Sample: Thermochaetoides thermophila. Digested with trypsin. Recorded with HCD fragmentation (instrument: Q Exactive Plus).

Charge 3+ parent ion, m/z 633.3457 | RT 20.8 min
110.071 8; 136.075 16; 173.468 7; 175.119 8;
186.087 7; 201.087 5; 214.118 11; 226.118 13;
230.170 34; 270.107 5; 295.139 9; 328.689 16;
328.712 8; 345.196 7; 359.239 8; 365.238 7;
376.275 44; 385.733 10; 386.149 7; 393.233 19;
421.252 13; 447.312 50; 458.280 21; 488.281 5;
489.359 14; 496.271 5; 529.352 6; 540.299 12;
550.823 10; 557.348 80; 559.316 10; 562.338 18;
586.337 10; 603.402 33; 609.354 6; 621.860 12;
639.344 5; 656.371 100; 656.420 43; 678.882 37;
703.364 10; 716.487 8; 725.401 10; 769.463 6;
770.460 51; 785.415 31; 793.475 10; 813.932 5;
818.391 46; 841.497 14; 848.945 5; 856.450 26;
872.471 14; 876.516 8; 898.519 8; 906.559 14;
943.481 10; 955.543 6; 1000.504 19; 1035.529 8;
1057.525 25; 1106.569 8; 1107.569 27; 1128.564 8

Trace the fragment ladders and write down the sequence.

Neutral mass 1897.015 Da (precursor m/z 633.3457, 3+).

y series (read from the C-terminus; start 19.018, water plus a proton):
y1 175.119: +156.101 = R
y3 359.239: +184.120 = a mass that would fit A + L/I
y4 488.281: +129.042 = E
y5 559.316: +71.035 = A
y6 656.371: +97.055 = P
y7 785.415: +129.044 = E
y8 856.450: +71.035 = A
y9 943.481: +87.031 = S
y10 1000.504: +57.023 = G
y11 1057.525: +57.021 = G
y12 1128.564: +71.039 = A
MH+ exceeds the last y ion by 769.46, corresponding to an open gap

b series, read from the N-terminus, beginning at a proton (1.007):
b1 345.196: +344.189 = D with the terminal +229.16
b2 458.280: +113.084 = L/I
b3 557.348: +99.068 = V
b4 656.420: +99.072 = V
b5 770.460: +114.040 = N
b6 841.497: +71.037 = A
b7 898.519: +57.022 = G
b8 955.543: +57.024 = G

Together the steps give (+229.16)-DLVVNAGGSAEPAE<gap 184.120>R, with each open stretch written as its mass. Read L as L or I.

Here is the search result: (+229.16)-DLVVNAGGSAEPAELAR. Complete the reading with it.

184.120 = LA (calculated 184.121)
The peptide's calculated mass is 1897.011 Da.

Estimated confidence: 99%
Fragment matches:
175.119  y1
186.087  internal NA
201.087  internal AE
214.118  internal VN
230.170  tag ion
328.689  y6++
345.196  b1
359.239  y3
458.280  b2
488.281  y4
529.352  a3
557.348  b3
559.316  y5
639.344  y6-NH3
656.371  y6
656.420  b4
770.460  b5
785.415  y7
841.497  b6
856.450  y8
898.519  b7
943.481  y9
955.543  b8
1000.504  y10
1057.525  y11
1128.564  y12